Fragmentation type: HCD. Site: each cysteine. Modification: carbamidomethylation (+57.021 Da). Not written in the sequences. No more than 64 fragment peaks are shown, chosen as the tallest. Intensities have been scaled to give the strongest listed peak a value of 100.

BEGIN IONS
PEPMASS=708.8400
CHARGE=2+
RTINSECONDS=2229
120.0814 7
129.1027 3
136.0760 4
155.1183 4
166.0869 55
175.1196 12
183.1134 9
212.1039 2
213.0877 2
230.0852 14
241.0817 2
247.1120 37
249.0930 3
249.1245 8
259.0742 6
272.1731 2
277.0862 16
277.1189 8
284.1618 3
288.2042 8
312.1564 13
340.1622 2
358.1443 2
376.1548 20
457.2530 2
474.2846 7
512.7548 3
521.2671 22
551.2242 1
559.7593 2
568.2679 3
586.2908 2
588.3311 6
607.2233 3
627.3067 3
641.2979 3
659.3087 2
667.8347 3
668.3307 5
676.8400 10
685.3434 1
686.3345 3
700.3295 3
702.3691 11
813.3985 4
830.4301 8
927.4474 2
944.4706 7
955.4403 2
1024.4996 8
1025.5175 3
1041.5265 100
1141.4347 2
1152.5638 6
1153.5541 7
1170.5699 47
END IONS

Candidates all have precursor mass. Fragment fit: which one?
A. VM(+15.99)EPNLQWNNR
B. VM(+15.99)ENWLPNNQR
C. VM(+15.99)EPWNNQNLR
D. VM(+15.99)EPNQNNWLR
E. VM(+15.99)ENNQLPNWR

D; VM(+15.99)EPNQNNWLR. Matching the b and y ions to the spectrum gives 10 for A, 7 for B, 9 for C, 13 for D and 7 for E.

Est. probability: 99%
Matched peaks: 175.1196 is y1, 288.2042 is y2, 474.2846 is y3, 588.3311 is y4, 702.3691 is y5, 830.4301 is y6, 944.4706 is y7, 1041.5265 is y8, 521.2671 is y8^2, 1170.5699 is y9, 659.3087 is y10^2, 247.1120 is b2, 376.1548 is b3, 457.2530 is y3-NH3, 685.3434 is y5-NH3, 813.3985 is y6-NH3, 927.4474 is y7-NH3, 1024.4996 is y8-NH3, 512.7548 is y8-NH3^2, 1152.5638 is y9-H2O, 627.3067 is y10-CH4SO^2, 183.1134 is b2-CH4SO, 312.1564 is b3-CH4SO, 358.1443 is b3-H2O, 676.8400 is precursor-CH4SO^2, 700.3295 is precursor-NH3^2, 212.1039 is internal PN, 249.0930 is internal M(+15.99)E-CO, 259.0742 is internal M(+15.99)E-H2O, 277.0862 is internal M(+15.99)E, 340.1622 is internal PNQ